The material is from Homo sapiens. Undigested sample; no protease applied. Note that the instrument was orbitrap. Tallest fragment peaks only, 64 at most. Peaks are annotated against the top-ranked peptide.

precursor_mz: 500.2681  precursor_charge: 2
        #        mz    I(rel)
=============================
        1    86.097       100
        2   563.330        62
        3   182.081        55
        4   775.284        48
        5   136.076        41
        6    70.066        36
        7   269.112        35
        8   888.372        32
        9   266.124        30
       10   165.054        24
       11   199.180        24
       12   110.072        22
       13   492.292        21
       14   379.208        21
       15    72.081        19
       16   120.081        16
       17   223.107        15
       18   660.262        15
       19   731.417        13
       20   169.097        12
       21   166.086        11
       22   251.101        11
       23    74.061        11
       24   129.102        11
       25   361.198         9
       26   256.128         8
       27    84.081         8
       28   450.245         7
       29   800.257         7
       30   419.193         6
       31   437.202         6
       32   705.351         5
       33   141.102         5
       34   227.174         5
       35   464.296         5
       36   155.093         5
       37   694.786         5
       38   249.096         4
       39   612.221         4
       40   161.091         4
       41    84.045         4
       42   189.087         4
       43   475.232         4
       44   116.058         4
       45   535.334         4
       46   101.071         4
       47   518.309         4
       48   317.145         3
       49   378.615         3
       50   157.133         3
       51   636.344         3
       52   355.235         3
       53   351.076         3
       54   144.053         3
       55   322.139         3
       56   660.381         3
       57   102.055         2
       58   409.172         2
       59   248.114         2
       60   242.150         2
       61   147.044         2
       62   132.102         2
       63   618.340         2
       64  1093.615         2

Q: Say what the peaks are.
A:
86.10	immonium L/I
563.33	b5
182.08	y1
136.08	immonium Y
70.07	immonium P
269.11	y2
266.12	b2
199.18	int LI-28
110.07	immonium H
492.29	b4
379.21	b3
731.42	b7
169.10	int AP
251.10	y2-18
361.20	b3-18
256.13	int PAS
419.19	y4-18
437.20	y4
141.10	int AP-28
227.17	int LI
464.30	a4
249.10	b2-17
84.05	immonium Q-17
535.33	a5
101.07	immonium Q
355.24	int QLI
322.14	y3-18
660.38	b6
248.11	b2-18
242.15	int QL

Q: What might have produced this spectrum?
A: HQLIAPASY (0.99)

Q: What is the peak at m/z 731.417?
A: m/z 731.417: b7, the first 7 residues (HQLIAPA), charge 1+.